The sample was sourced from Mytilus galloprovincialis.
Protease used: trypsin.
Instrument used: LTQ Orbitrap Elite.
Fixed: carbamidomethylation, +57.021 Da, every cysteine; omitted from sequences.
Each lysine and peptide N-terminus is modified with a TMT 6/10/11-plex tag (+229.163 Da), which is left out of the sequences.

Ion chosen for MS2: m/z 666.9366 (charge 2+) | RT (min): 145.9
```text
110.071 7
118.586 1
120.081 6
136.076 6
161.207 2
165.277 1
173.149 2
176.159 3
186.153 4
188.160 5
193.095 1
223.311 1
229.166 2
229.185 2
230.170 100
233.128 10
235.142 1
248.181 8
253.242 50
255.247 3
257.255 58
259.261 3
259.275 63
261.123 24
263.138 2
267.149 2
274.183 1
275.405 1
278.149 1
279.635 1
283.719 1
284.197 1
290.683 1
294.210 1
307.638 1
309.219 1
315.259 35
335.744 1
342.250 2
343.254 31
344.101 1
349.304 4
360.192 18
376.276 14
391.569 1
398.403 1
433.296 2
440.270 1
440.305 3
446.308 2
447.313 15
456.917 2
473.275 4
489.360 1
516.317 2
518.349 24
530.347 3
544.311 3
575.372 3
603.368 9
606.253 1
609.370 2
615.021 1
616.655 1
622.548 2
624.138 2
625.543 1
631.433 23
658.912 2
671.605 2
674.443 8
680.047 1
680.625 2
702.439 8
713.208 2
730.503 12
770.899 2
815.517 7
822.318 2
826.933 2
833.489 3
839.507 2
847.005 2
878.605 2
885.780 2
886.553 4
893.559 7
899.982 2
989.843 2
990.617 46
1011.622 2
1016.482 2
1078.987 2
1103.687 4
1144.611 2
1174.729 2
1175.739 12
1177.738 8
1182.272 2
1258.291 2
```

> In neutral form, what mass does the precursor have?
1331.859 Da; that is (m/z − 1.00728) times 2.

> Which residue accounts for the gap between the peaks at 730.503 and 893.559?
Gap of 163.056 observed, consistent with residue mass 163.063 for tyrosine (Y).

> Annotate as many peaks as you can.
136.08  immonium Y
230.17  intact tag
284.20  internal-VLA
315.26  a1
343.25  b1
360.19  internal-PYV
376.28  y1
440.31  b2
447.31  y2
473.28  internal-PYVL
518.35  y3
544.31  internal-PYVLA
575.37  a3
603.37  b3
631.43  y4
674.44  a4
702.44  b4
730.50  y5
815.52  b5
886.55  b6
893.56  y6
990.62  y7

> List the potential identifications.
LPYVLAAK
Reliability: very strong, 99%